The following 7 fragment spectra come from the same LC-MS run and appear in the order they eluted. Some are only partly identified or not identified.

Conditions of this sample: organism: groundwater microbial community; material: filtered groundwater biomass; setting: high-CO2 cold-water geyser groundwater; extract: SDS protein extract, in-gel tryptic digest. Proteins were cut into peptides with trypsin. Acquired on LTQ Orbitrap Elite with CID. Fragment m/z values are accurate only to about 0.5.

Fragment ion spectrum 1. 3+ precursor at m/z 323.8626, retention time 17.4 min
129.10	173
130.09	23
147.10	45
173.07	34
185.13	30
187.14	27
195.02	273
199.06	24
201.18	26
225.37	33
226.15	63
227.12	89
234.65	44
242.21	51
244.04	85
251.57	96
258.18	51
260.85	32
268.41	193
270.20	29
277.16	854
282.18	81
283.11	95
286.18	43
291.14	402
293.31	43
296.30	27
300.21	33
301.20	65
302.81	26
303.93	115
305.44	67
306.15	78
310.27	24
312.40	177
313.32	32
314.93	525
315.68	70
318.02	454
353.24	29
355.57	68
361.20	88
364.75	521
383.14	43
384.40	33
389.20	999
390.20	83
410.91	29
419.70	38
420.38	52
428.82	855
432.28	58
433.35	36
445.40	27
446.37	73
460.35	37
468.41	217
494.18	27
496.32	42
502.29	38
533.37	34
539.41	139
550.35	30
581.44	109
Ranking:
- IKPEIAGNK (99%)
Calculated monoisotopic mass: 968.5655 Da; Bond coverage: 5 of 8
Ions assigned:
y1 147.10
y4 389.20
y4(2+) 195.02
y5 502.29
y5(2+) 251.57
y7(2+) 364.75
y8(2+) 428.82
b2 242.21
b4 468.41
b5 581.44
b5(2+) 291.14
y1-18 129.10
b5-18(2+) 282.18
y4 isotope 390.20

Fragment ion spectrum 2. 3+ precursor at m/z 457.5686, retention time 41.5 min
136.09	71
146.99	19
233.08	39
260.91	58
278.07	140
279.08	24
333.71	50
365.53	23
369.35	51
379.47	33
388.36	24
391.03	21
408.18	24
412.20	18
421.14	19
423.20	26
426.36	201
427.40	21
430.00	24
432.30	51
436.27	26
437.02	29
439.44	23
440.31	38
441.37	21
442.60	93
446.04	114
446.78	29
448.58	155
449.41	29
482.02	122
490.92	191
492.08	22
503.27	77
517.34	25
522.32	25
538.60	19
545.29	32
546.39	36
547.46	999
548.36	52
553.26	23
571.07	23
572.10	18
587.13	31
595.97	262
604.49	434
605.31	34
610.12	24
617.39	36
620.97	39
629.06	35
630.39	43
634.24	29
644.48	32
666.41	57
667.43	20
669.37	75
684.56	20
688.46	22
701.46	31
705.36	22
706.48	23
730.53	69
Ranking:
- YNIENAYDKLK (99%)
Calculated monoisotopic mass: 1369.6878 Da; Bond coverage: 7 of 10
Ions assigned:
y3 388.36
y5 666.41
y7(2+) 426.36
y8(2+) 490.92
y9(2+) 547.46
y10(2+) 604.49
b2 278.07
b5 634.24
b6 705.36
y8-18(2+) 482.02
y5 isotope 667.43

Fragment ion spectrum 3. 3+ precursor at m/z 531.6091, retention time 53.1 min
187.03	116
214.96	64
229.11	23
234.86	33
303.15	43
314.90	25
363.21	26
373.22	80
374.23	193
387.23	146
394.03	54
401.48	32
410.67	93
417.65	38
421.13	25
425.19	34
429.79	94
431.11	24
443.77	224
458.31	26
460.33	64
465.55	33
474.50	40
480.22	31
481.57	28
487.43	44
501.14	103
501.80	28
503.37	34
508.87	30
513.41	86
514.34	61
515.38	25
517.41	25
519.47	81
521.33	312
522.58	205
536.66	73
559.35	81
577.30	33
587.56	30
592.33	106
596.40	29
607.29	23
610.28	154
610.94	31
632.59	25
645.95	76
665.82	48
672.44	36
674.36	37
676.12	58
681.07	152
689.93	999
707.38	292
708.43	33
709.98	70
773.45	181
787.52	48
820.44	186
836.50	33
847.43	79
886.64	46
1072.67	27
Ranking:
- DVPHQPVINAFAER (99%)
Calculated monoisotopic mass: 1591.8107 Da; Bond coverage: 9 of 13
Ions assigned:
y4 522.58
y6 707.38
y7 820.44
y7(2+) 410.67
y9(2+) 508.87
y12(2+) 689.93
b5 577.30
b6 674.36
b7 773.45
b7(2+) 387.23
b8 886.64
b8(2+) 443.77
b9(2+) 501.14
b11(2+) 610.28
b13(2+) 709.98
y12-18(2+) 681.07
b5-18 559.35
a2 187.03
y6 isotope 708.43

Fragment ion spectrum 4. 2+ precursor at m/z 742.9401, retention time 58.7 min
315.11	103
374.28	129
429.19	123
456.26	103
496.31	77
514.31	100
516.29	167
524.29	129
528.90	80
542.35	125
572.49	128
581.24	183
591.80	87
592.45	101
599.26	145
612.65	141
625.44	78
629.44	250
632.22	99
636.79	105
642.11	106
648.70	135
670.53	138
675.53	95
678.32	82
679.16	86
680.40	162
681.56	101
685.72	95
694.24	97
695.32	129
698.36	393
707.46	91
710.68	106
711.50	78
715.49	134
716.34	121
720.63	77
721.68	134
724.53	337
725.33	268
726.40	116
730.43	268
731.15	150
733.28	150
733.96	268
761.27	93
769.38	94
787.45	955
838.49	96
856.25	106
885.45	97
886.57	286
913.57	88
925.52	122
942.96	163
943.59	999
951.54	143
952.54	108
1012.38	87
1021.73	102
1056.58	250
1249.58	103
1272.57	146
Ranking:
- LVSEIGVGTIAAGVAK (99%)
Calculated monoisotopic mass: 1483.8610 Da; Bond coverage: 9 of 15
Ions assigned:
y4 374.28
y6 516.29
y7 629.44
y8 730.43
y9 787.45
y10 886.57
y11 943.59
y12 1056.58
y12(2+) 528.90
y14 1272.57
b4 429.19
b5 542.35
b6 599.26
b7 698.36
y11-18 925.52
b5-18 524.29
b6-18 581.24
b7-18 680.40
b9-18 838.49
b10-18 951.54
a5 514.31
precursor-18(2+) 733.96
b10-18 isotope 952.54

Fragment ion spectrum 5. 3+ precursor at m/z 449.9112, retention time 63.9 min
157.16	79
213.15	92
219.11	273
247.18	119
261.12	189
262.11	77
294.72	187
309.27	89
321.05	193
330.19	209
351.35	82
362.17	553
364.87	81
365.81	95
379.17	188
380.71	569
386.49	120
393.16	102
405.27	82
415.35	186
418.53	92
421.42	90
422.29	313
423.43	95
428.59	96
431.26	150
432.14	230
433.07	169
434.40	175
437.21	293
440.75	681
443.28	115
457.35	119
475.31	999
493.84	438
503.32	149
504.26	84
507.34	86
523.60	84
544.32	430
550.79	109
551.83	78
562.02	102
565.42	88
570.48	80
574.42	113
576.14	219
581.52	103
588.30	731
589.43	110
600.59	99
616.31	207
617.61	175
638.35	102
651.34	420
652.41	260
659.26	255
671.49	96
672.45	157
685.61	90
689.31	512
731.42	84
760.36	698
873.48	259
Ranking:
- AM(+15.99)LEDLAILTGGK (50%)
- AM(+15.99)LEDIAILTGGK (50%)
I/L variants: identical fragment masses.
Ions assigned, assuming the first:
y3 261.12
y4 362.17
y5 475.31
y6 588.30
y6(2+) 294.72
y7(2+) 330.19
y11(2+) 565.42
b2 219.11
b5 576.14
b6 689.31
b7 760.36
b7(2+) 380.71
b8 873.48
b8(2+) 437.21
b9(2+) 493.84
b10(2+) 544.32
y6 isotope 589.43

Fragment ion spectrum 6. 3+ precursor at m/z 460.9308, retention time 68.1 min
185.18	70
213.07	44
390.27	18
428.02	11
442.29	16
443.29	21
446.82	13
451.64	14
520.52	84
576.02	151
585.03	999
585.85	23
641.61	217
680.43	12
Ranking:
- VIEFLVEEFKK (99%)
Calculated monoisotopic mass: 1379.7701 Da; Bond coverage: 4 of 10
Ions assigned:
y5 680.43
y8(2+) 520.52
y9(2+) 585.03
y10(2+) 641.61
b2 213.07
y9-18(2+) 576.02
a2 185.18

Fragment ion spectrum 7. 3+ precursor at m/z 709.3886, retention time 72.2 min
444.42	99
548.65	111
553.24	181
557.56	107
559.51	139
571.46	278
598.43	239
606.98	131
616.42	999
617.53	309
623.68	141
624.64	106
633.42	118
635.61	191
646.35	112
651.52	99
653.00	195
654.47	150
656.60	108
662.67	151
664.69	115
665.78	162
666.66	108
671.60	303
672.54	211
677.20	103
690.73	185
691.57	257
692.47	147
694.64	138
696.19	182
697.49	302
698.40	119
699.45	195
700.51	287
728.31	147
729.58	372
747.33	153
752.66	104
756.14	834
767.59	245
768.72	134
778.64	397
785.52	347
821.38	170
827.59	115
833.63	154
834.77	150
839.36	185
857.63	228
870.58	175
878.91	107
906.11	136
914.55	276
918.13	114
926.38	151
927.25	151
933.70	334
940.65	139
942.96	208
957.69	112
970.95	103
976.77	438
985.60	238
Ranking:
- LEGSALTLEVQQQLGDGIVR (99%)
Calculated monoisotopic mass: 2125.1379 Da; Bond coverage: 11 of 19
Ions assigned:
y4 444.42
y5 559.51
y6 616.42
y7 729.58
y8 857.63
y9 985.60
y10(2+) 557.56
y11(2+) 606.98
y12(2+) 671.60
y14(2+) 778.64
b8 785.52
b9 914.55
b12(2+) 635.61
b13(2+) 699.45
b14(2+) 756.14
b19(2+) 976.77
b7-18 654.47
b6 or b11(2+) 571.46
y16(2+) or b17(2+) 870.58
y6 isotope 617.53